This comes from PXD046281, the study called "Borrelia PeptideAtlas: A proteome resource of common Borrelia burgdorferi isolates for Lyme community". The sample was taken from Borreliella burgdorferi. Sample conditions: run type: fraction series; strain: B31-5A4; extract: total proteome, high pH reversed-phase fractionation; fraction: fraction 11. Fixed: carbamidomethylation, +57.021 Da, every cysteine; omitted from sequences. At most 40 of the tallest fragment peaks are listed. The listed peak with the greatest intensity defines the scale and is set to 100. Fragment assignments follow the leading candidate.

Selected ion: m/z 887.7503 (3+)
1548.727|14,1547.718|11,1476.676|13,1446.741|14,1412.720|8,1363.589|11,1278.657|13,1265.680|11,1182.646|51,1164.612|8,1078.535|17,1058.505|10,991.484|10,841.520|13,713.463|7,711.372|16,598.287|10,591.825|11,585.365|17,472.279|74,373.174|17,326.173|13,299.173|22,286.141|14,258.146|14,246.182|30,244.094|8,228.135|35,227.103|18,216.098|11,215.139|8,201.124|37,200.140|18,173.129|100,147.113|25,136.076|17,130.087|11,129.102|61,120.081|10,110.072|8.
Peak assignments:
147.113 y1 +K
246.182 y2 +V
472.279 y4 +PE
585.365 y5 +L
713.463 y6 +K
841.520 y7 +Q
1182.646 y10 +PED
591.825 y10^2
201.124 b2 +SL
258.146 b3 +G
373.174 b4 +D
129.102 y1-18
130.087 y1-17
1265.680 y11-64
1412.720 y12-64
173.129 a2
200.140 int. LN-28
216.098 int. EN-28
227.103 int. PE
228.135 int. LN
244.094 int. EN
286.141 int. LGD
326.173 int. PEV
598.287 int. PEDQK
711.372 int. PEDQKL
Best match: SLGDLNNDENLM(ox)M(ox)PEDQKLPEVK, 0.99
Elemental formula: C110H181N29O43S2; Intensity explained: 77%; Cleavages seen: 10 of 22; Residues whose order the peaks leave open: S1-L2, L5-M13, P14-D16, P20-E21